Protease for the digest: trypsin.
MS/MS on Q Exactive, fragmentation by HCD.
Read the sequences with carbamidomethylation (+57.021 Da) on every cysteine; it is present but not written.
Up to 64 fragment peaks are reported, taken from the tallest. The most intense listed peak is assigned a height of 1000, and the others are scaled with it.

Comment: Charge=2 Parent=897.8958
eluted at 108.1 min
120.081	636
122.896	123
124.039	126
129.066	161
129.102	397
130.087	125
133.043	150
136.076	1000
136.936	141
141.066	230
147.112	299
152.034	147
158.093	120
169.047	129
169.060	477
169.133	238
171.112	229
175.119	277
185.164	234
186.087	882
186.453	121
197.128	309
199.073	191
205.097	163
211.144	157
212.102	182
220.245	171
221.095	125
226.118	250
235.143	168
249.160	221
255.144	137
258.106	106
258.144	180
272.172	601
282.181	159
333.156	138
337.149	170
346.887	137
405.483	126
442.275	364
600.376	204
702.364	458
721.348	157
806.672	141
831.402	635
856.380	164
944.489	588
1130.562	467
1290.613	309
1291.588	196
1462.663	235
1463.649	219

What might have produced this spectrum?
- GQFGDCWIEMEGLPR (0.90)

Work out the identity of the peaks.
186.087 b2, 120.081 imm(F), 831.402 y7, 272.172 y2, 944.489 y8, 169.060 b2-NH3, 1130.562 y9, 702.364 y6, 442.275 y4, 1290.613 y10, 175.119 y1, 1462.663 y12, 171.112 int(GL), 205.097 int(FG), 211.144 int(LP), 133.043 imm(C(cam)), 333.156 b3, 255.144 y2-NH3, 158.093 a2

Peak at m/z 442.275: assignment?
The ion y4 accounts for m/z 442.275: the last 4 residues (GLPR), charge 1+.

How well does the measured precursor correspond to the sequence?
Calc. m/z 897.9005, error -5.3 ppm.

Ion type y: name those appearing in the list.
y1, y2, y4, y6, y7, y8, y9, y10 and y12.

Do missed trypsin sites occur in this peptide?
No, none.